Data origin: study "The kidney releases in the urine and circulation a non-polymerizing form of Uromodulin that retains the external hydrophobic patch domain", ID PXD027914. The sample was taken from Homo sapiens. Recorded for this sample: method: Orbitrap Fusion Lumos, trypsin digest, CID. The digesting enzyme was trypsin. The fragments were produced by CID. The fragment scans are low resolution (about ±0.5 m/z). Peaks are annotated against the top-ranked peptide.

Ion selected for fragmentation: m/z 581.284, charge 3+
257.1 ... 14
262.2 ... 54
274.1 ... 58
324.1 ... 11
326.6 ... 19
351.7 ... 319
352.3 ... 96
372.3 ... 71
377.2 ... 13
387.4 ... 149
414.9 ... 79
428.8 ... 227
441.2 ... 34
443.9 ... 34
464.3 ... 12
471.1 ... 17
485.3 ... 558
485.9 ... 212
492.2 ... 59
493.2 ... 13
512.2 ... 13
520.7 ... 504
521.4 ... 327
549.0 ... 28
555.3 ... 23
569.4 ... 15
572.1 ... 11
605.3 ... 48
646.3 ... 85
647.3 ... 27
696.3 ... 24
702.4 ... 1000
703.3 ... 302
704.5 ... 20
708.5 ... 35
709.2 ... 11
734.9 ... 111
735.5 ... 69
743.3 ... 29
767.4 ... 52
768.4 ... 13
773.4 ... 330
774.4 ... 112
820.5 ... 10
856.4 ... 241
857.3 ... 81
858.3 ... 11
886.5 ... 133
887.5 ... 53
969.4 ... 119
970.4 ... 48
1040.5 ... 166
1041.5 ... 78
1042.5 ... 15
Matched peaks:
- y2, 262.2
- y3, 377.2
- y4, 492.2
- y5, 605.3
- y6, 702.4
- y6^2, 351.7
- y7, 773.4
- y7^2, 387.4
- y8, 886.5
- y8^2, 443.9
- y10^2, 549.0
- y13^2, 734.9
- b2, 274.1
- b5, 646.3
- b6, 743.3
- b7, 856.4
- b7^2, 428.8
- b8, 969.4
- b8^2, 485.3
- b9, 1040.5
- b9^2, 520.7
- y4 isotope, 493.2
- b5 isotope, 647.3
- y6 isotope, 703.3
- y7 isotope, 774.4
- b7 isotope, 857.3
- y8 isotope, 887.5
- b8 isotope, 970.4
- b9 isotope, 1041.5
Rank 1: LC(cam)PDC(cam)PLLAPLN(deam)DSR
Probability correct: 0.98
Modified residues: carbamidomethylation on C2, carbamidomethylation on C5 and deamidation on N12
Molecular formula: C73H120N20O25S2
From protein: Alpha-2-HS-glycoprotein (AHSG, P12763)
Species: Bos taurus
Neutral mass: 1740.830 Da